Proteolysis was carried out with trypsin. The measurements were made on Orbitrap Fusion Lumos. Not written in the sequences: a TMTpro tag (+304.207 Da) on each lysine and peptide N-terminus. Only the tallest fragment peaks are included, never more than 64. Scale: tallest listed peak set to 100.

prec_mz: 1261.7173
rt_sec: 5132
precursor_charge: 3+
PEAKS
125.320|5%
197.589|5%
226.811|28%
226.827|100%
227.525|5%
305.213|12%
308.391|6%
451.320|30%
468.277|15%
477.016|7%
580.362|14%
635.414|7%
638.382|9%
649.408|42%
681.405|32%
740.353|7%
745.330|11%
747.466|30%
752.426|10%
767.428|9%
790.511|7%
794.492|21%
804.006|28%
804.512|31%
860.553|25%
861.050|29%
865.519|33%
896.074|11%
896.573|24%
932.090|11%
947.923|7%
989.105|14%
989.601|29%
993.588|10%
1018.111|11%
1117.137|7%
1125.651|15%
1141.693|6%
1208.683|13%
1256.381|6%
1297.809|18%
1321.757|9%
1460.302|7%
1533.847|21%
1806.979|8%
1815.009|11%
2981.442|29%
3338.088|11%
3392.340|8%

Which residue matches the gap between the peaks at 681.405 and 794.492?
Gap of 113.087 observed, consistent with residue mass 113.084 for leucine or isoleucine (L/I).

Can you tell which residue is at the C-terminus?
K = lysine.

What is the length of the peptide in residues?
Peptide length = 27 residues.

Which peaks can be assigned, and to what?
305.21: cleaved tag
451.32: y1
468.28: b1
580.36: y2
638.38: b3
649.41: b6(2+)
681.41: y3
747.47: b8(2+)
752.43: b4
767.43: y11(2+)
794.49: y4
804.01: b9(2+)
804.51: b9(2+) iso1
860.55: b10(2+)
861.05: b10(2+) iso1
896.07: b11(2+)
896.57: b11(2+) iso1
989.11: b13(2+)
989.60: b13(2+) iso1
993.59: y6
1117.14: b16-NH3(2+)
1125.65: b16(2+)
1208.68: y8
1297.81: b6
1321.76: y9
1533.85: y11

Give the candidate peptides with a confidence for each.
#1 YGLNIKPVILAADGSEPDLSQQALTEK - 99%